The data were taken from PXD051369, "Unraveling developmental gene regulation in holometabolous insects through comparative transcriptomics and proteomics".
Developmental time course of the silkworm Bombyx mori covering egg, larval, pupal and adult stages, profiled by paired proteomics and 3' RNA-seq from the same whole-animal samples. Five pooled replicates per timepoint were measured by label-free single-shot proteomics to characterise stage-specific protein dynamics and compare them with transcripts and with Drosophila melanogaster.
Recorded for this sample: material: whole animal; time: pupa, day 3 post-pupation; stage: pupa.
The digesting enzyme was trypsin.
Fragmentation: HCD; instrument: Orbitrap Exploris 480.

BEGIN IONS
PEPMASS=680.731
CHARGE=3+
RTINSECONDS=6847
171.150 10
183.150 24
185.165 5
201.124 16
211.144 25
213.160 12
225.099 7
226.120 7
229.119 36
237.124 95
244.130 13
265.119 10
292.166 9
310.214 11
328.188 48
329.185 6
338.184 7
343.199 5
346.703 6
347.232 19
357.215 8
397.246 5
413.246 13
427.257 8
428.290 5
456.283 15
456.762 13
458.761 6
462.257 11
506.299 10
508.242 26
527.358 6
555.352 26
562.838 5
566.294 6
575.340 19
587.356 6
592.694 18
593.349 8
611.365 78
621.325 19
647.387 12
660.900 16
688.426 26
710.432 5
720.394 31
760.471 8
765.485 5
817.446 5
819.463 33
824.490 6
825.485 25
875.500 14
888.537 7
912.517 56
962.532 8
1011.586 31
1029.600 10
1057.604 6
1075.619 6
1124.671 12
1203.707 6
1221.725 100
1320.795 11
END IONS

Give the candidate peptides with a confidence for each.
TYKDIVVPLVSHLIDSLK
Confidence in the match: 99%

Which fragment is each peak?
{"1221.73": "y11", "237.12": "a2", "611.37": "y11²⁺", "912.52": "y8", "328.19": "DIV internal", "229.12": "DI internal", "819.46": "b7", "720.39": "b6", "1011.59": "y9", "508.24": "b4", "688.43": "y6", "211.14": "PL internal", "825.49": "y7", "183.15": "PL-CO internal", "621.33": "b5", "347.23": "y3", "575.34": "y5", "592.69": "y16³⁺", "201.12": "SL internal", "660.90": "y12²⁺", "456.28": "KDIV internal", "244.13": "KD internal", "413.25": "y7²⁺", "456.76": "y8²⁺", "647.39": "PLVSHL internal", "213.16": "IV internal", "1124.67": "y10", "1320.80": "y12", "462.26": "y4", "310.21": "VPL internal", "265.12": "b2", "1029.60": "b9", "506.30": "y9²⁺", "292.17": "YK internal", "357.22": "KDI internal", "427.26": "DIVV internal", "225.10": "SH internal", "888.54": "y16²⁺", "338.18": "SHL internal", "458.76": "b8²⁺", "824.49": "y15²⁺", "1203.71": "y11-H2O", "562.84": "y10²⁺", "185.17": "IV-CO internal", "710.43": "y13²⁺", "397.25": "PLVS internal"}